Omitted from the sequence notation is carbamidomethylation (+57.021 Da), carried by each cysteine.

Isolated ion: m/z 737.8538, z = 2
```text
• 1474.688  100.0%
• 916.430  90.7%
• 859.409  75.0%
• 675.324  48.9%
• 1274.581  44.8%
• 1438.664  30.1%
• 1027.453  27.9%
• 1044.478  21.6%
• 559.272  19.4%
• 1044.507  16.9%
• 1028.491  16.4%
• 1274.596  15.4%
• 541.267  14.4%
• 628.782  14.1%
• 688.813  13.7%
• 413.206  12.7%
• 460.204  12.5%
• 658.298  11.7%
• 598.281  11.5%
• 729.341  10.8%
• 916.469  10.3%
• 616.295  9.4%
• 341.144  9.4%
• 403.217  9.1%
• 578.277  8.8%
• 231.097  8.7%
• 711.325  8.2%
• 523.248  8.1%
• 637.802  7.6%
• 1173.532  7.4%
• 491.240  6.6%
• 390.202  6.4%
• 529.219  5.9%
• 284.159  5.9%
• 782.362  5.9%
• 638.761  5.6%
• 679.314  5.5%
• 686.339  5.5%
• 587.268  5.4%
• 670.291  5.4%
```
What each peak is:
y3+ +NEK	390.202
y4+ +T	491.240
y5+ +S	578.277
y6+ +P	675.324
y8+ +PS	859.409
y9+ +G	916.430
y10+ +Q	1044.507
y11+ +E	1173.532
y11++	587.268
y12+ +T	1274.581
y12++	637.802
b5+	559.272
b6+ +G	616.295
y6-NH3+	658.298
y10-NH3+	1027.453
y12-H2O++	628.782
y13-H2O++	679.314
b3-H2O+	284.159
b4-H2O+	413.206
b5-H2O+	541.267
b6-H2O+	598.281
b8-H2O+	782.362
p-NH3++	729.341
p+	1474.688
int. TE	231.097
int. TTEQ	460.204
Putative peptide: VTTEQGPSPSTNEK (near certain, 99%)
Mods: none | Chemical formula: C60H99N17O26 | Precursor error: -1.1 ppm | Bonds covered: 9 of 13 | Protein: Axonemal dynein light chain domain-containing protein 1 (Axdnd1, Q3UZ57) | Observed mass: 1473.693 Da | Stretches of unproven order: V1-T2, P7-S8, N12-K14

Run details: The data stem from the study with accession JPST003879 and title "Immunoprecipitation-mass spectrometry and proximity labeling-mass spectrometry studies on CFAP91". Source species: Mus musculus. Sample details: method: nanoLC-MS/MS, timsTOF Pro. Digest: trypsin.